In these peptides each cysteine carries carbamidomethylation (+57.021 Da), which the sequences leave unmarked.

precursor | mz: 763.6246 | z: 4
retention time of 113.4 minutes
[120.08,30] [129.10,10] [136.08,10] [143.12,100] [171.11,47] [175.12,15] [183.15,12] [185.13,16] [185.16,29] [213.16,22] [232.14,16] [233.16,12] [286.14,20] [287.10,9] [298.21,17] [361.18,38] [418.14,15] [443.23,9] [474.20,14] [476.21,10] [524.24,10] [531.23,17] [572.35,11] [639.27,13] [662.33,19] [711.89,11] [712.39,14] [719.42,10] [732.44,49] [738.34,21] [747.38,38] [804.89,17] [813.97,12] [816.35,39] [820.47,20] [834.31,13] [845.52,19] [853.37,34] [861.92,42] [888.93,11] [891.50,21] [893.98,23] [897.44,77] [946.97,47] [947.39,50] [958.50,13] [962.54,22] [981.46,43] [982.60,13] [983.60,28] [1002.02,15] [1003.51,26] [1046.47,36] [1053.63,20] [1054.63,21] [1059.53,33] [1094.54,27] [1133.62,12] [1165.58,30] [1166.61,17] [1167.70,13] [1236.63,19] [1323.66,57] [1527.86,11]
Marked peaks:
175.12,y1
232.14,y2
361.18,y3
476.21,y4
639.27,y5
738.34,y6
853.37,y7
981.46,y8
1094.54,y9
1165.58,y10
1236.63,y11
1323.66,y12
662.33,y12++
747.38,y14++
804.89,y15++
861.92,y16++
897.44,y17++
946.97,y18++
1003.51,y19++
418.14,b3
531.23,b4
816.35,b7
947.39,b8
1046.47,b9
888.93,y17-NH3++
143.12,int(VA-CO)
171.11,int(VA)
185.13,int(AI)
185.16,int(VL-CO)
213.16,int(VL)
286.14,int(IDG)
287.10,int(NDG)
136.08,Imm-Y
Sequence: CQELIDGMVLVANDGISAAIKDVYDEGR
Est. probability: 0.99
Mods: only the fixed ones | Monoisotopic mass: 3050.4689 Da | Mass error: +0.1 ppm | Matched intensity: 65% | Backbone bonds with an ion: 22 of 27 | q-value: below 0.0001 | From protein: Threonine dehydratase 2 biosynthetic, chloroplastic (TD2, P25306) | Position in protein: 336-363 | Taxon: Solanum lycopersicum | Residues whose order the peaks leave open: C1-E3, I5-G7, G15-I16

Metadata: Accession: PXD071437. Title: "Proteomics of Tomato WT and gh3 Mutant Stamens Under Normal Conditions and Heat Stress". Sample from Solanum lycopersicum. The sample: strain: Micro-Tom; material: stamens from 10 mm floral buds. Digest: trypsin. Instrument used: Q Exactive.